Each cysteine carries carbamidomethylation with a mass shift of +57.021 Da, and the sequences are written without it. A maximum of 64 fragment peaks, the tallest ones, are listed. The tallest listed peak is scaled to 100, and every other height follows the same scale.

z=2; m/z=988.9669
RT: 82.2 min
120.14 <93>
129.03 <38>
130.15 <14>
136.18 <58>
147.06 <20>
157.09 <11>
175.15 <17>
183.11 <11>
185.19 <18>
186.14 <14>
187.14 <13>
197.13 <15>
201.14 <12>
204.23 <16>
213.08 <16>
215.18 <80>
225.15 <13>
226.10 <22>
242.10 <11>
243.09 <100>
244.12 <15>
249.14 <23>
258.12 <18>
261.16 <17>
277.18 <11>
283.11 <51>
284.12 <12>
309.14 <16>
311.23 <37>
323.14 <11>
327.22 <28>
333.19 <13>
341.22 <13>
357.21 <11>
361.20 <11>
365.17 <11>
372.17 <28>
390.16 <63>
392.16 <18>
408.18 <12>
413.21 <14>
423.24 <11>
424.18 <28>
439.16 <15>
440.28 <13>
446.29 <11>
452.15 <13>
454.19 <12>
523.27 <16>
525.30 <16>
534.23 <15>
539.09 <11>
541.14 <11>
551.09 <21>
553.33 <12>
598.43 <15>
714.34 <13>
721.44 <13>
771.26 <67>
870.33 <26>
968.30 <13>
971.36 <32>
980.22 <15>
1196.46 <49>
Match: EIFYIDPQTVGYW[+31.9898]EGK
Confidence: 0.90
Chemical formula: C93H129N19O29 | Calculated mass: 1975.9204 Da | Error: -0.6 ppm | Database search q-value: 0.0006 | Protein: Putative endodeoxyribonuclease (SPN3US_0206, G5DEU9) | Organism: Salmonella phage | Measured neutral mass: 1975.919 Da
Annotated peaks:
* 120.14 = imm F
* 129.03 = y1-H2O+
* 136.18 = imm Y
* 147.06 = y1+
* 215.18 = a2+
* 225.15 = b2-H2O+
* 243.09 = b2+
* 333.19 = y3+
* 372.17 = b3-H2O+
* 390.16 = b3+
* 525.30 = a4+
* 551.09 = y4+
* 553.33 = b4+
* 714.34 = y5+
* 771.26 = y6+
* 870.33 = y7+
* 971.36 = y8+
* 1196.46 = y10+

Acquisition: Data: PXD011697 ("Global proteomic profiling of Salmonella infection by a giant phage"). Sample origin: Salmonella phage SPN3US. Recorded for this sample: material: cells; medium: M9CA medium with glucose. The proteins had been digested by trypsin. Acquisition was done on Orbitrap Fusion Lumos. Low-resolution MS/MS; allow 0.5 m/z on fragment masses.